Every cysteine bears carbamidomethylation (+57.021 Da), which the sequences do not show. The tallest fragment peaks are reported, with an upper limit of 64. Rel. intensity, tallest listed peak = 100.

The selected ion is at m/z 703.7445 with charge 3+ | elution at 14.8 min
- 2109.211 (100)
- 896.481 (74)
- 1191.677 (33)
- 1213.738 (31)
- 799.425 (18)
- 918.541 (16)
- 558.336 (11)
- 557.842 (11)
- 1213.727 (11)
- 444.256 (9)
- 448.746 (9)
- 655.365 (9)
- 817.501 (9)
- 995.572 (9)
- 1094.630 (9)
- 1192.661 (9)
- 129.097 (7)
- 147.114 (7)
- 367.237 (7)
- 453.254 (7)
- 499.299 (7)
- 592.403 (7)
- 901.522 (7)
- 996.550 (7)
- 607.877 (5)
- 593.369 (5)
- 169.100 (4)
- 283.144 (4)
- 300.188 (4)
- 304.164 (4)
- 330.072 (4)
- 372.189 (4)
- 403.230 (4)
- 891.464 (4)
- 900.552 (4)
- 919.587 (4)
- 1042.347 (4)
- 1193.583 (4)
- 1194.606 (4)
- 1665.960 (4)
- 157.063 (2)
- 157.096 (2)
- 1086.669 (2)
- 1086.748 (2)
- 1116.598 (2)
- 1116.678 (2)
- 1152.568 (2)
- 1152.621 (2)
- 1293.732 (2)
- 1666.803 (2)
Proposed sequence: LPRPKPQTPVVPLQNPAEK
Posterior probability: 99%
Not ruled out: none
Modified residues: none | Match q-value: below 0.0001 | Precursor neutral mass: 2108.212 Da | Stretches of unproven order: L1-K5, P6-Q7, L13-N15, P16-E18
Peaks accounted for:
mz,ion
147.114,y1
448.746,y8^2
499.299,b9-18^2
557.842,b10^2
592.403,b5
799.425,y7
817.501,b7
896.481,y8
900.552,b8-18
901.522,b8-17
918.541,b8
1094.630,y10
1191.677,y11
1213.738,b11
1665.960,b15
2109.211,prec

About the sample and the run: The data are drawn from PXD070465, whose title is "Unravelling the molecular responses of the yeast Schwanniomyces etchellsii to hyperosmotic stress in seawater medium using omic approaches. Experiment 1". The sample: organism: Schwanniomyces etchellsii; strain: CECT 11406; material: yeast cells. The peptides come from proteins digested with trypsin. Acquisition was done on TripleTOF 6600+.